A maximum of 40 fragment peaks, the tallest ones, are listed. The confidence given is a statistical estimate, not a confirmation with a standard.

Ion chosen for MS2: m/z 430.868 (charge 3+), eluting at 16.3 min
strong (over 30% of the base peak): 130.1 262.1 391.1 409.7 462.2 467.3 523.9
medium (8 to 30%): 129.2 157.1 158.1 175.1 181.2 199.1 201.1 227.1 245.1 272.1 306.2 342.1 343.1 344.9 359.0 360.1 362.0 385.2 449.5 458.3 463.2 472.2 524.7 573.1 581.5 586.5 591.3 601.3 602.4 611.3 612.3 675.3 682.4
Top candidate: EDLDRAEAESR
Estimated confidence: 99%
Could also be: none in contention
Chemical formula: C50H83N17O23; Monoisotopic mass: 1289.5848 Da; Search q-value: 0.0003; Observed mass: 1289.582 Da
What each peak is: y1 175.1; y2 262.1; y3 391.1; y4 462.2; y5 591.3; y7 2+ 409.7; y8 2+ 467.3; y9 2+ 523.9; y10 2+ 581.5; b2 or y2-NH3 245.1; y4 isotope 463.2

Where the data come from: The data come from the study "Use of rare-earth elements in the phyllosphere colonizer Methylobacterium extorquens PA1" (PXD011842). Source organism: Methylorubrum extorquens PA1. The sample: strain: PA1; material: bacterial cells. The enzyme used for digestion was trypsin. MS/MS on Orbitrap Fusion, fragmentation by HCD. Fragment tolerance: 0.5 m/z.